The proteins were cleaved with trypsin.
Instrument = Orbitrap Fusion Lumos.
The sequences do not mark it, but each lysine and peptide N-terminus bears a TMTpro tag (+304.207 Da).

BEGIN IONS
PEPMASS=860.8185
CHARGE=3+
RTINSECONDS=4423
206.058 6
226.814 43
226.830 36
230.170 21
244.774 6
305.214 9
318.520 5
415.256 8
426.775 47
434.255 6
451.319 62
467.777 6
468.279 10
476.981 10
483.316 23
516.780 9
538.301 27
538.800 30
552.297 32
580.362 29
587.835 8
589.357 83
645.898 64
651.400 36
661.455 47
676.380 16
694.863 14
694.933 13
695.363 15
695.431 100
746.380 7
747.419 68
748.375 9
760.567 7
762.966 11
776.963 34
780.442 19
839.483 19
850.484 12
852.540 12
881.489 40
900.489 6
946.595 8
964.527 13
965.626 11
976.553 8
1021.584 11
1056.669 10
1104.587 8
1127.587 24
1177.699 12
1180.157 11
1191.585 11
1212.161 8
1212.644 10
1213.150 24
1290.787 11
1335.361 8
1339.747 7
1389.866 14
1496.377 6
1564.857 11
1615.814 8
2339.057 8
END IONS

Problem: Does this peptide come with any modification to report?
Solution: Yes. The peptide carries the following: oxidation on M9.

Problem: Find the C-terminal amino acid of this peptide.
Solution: Residue: lysine (K).

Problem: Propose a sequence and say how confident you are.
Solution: KDLPDLVYM[+15.9949]TEAEK
Confidence in the match: near certain, 99%
Other candidates: none in contention

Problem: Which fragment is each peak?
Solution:
305.214 → whole tag
426.775 → b2++
451.319 → y1
483.316 → b3++
580.362 → y2
589.357 → b5++
645.898 → b6++
651.400 → y3
695.431 → b7++
776.963 → b8++
780.442 → y4
839.483 → p-CH4SO+++
850.484 → b9++
852.540 → b2
881.489 → y5
964.527 → y6-CH4SO
965.626 → b3
1127.587 → y7-CH4SO
1177.699 → b5
1191.585 → y7
1290.787 → b6
1339.747 → y9-CH4SO
1389.866 → b7
1615.814 → y11

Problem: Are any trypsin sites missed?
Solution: 1 skipped, after K1.

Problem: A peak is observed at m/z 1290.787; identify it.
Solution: m/z 1290.787 = b6; the first 6 residues (KDLPDL), charge 1+.